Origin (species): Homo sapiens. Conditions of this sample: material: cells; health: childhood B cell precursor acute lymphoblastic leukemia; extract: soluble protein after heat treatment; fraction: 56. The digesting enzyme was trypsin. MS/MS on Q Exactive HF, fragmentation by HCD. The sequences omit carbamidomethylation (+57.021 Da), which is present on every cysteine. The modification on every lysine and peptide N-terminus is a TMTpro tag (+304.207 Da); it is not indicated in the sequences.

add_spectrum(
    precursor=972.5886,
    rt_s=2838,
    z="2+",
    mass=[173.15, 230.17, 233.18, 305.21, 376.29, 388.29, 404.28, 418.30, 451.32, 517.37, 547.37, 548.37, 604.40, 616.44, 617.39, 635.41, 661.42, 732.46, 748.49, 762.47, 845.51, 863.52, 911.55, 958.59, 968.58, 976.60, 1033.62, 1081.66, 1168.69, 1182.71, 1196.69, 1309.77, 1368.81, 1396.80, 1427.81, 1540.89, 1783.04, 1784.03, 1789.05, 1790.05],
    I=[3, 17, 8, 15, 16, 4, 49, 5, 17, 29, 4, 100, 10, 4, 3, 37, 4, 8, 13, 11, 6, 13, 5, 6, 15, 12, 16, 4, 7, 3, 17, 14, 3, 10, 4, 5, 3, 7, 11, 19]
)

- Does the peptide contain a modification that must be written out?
  No reportable modification.

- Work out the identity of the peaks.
  - y1, 451.32
- y2, 548.37
- y3, 635.41
- y4, 748.49
- y5, 911.55
- y6, 968.58
- y7, 1081.66
- y8, 1182.71
- y11, 1427.81
- y12, 1540.89
- b1, 404.28
- b2, 517.37
- b3, 604.40
- b4, 661.42
- b5, 762.47
- b6, 863.52
- b7, 976.60
- b8, 1033.62
- b9, 1196.69
- b10, 1309.77
- b11, 1396.80
- y3-H2O, 617.39
- b6-H2O, 845.51
- b7-H2O, 958.59
- a1, 376.29
- a9, 1168.69
- a11, 1368.81
- cleaved tag, 305.21

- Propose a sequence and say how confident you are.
  VISGTTLGYLSPK [99%]